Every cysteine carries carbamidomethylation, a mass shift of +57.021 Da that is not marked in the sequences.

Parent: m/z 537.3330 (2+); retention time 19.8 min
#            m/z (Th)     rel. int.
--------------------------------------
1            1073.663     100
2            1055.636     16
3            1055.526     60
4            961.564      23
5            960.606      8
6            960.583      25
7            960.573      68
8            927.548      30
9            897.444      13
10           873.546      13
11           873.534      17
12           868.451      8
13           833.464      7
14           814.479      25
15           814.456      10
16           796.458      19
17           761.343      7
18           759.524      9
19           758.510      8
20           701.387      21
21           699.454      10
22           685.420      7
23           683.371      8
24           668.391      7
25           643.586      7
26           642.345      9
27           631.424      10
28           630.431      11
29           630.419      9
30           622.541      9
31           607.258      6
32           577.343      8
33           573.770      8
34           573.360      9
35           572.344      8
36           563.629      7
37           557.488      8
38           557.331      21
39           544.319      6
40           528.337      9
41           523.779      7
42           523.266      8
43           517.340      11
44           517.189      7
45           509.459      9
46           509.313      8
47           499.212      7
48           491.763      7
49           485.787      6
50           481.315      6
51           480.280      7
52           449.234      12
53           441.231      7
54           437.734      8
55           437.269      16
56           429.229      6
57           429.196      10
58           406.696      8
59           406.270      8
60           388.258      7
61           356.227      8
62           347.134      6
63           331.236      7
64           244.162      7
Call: ISDKLKEIK
How sure: 99%
Mods: none | Theoretical neutral mass: 1072.6492 Da | Precursor error: +2.1 ppm | Share of listed intensity explained: 26% | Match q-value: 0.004 | Observed mass: 1072.651 Da | Residues whose order the peaks leave open: none
Labelled peaks: 437.269 y7++, 517.340 y4+, 557.331 b5+, 630.419 y5+, 668.391 b6-NH3+, 685.420 b6+, 758.510 y6+, 796.458 b7-H2O+, 814.456 b7+, 873.546 y7+, 927.548 b8+, 960.573 y8+

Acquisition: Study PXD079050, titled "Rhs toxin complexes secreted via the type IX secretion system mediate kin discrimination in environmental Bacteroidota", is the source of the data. The sample was taken from Chryseobacterium nematophagum. Sample details: material: culture supernatant (secreted proteins); time: overnight culture; extract: TCA precipitation. The enzyme used for digestion was trypsin. Acquisition instrument: timsTOF HT.